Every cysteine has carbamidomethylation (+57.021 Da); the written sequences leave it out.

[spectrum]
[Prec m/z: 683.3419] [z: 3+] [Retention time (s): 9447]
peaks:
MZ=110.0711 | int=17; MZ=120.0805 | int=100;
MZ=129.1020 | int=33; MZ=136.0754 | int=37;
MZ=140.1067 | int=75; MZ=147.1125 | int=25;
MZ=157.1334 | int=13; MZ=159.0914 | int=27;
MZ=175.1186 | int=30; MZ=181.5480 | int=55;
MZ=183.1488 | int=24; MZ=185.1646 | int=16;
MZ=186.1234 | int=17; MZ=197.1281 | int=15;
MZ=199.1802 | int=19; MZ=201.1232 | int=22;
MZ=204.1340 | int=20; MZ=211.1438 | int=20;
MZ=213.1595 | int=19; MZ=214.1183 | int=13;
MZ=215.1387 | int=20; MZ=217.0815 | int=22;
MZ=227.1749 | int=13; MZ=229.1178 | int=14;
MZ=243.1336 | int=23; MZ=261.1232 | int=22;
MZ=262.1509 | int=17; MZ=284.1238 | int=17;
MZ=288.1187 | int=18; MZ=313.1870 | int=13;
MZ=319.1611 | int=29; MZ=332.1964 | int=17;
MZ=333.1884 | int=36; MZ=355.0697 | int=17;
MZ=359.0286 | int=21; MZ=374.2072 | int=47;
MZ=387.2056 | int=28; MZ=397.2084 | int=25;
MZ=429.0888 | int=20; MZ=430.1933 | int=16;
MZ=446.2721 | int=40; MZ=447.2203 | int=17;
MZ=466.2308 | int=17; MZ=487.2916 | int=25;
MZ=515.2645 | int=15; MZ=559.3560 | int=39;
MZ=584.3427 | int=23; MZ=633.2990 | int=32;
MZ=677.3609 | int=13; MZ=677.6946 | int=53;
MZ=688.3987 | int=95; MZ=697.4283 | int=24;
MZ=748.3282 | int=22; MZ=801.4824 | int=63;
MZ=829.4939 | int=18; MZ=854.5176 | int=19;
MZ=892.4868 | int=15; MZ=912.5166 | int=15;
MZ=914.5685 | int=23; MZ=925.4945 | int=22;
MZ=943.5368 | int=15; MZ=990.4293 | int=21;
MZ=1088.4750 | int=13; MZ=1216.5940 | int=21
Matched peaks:
mz,ion
175.1186,y1 +R
262.1509,y2 +S
333.1884,y3 +A
446.2721,y4 +L
559.3560,y5 +I
688.3987,y6 +E
801.4824,y7 +I
914.5685,y8 +L
387.2056,b3 +AMK(+56.03)
515.2645,b5 +GA
313.1870,K(+56.03)GA internal
What it could be:
1. AMK(+56.03)GAGTDEGCLIEILASR - high
Mods: propionylation on K3
Molecular formula: C85H146N24O30S2
Precursor mass error: -1.9 ppm
Matched intensity: 23%
Cleavages seen: 10 of 18
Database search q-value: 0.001
Protein: Annexin A4 (ANXA4, P09525)
Protein positions: 98-116
Measured neutral mass: 2047.004 Da
Order not fixed by the main ion series: A1-K3, G4-A5, G6-C11

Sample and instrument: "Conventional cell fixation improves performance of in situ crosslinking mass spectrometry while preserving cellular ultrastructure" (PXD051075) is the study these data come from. The study's record names Escherichia coli and Homo sapiens. Recorded for this sample: strain: A549; material: cells; treatment: 4% formaldehyde fixation; dose: 1 mM labeling reagent; time: 30 min labeling; medium: Ham's F-12K with 10% FBS. Digestion was done with trypsin. The mass spectrometer used was Orbitrap Eclipse, with HCD as the fragmentation method.